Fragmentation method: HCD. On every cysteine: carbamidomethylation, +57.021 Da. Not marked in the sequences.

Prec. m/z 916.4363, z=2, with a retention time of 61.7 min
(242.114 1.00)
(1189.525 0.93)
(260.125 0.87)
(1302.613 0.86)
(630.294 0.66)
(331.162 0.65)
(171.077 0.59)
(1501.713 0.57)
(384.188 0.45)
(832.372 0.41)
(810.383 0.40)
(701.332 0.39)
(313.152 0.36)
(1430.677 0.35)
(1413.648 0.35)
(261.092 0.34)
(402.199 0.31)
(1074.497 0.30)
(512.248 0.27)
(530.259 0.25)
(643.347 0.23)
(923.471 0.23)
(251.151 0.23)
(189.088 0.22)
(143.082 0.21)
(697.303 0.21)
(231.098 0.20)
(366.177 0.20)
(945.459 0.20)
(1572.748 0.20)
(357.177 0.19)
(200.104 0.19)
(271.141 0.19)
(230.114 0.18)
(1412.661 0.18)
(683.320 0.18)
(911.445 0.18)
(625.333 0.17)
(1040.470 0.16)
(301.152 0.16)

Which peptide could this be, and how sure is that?
#1 TSAAAQLDELMAHLTEM, 0.99

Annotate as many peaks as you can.
y5: 630.294
y6: 701.332
y7: 832.372
y8: 945.459
y9: 1074.497
y10: 1189.525
y11: 1302.613
y12: 1430.677
y13: 1501.713
y14: 1572.748
b2: 189.088
b3: 260.125
b4: 331.162
b5: 402.199
b6: 530.259
b7: 643.347
y2-H2O: 261.092
y6-H2O: 683.320
y12-H2O: 1412.661
y12-NH3: 1413.648
b2-H2O: 171.077
b3-H2O: 242.114
b4-H2O: 313.152
b5-H2O: 384.188
b6-H2O: 512.248
b7-H2O: 625.333
int AA: 143.082
int AQ: 200.104
int SAA: 230.114
int TE: 231.098
int HL: 251.151
int AAQ: 271.141
int SAAA: 301.152
int QLD: 357.177

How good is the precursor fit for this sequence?
The theoretical m/z is 916.4319, which gives an error of +4.8 ppm.

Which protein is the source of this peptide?
Leupaxin (LPXN, O60711), residues 87 to 103.

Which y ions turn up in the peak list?
y5, y6, y7, y8, y9, y10, y11, y12, y13 and y14.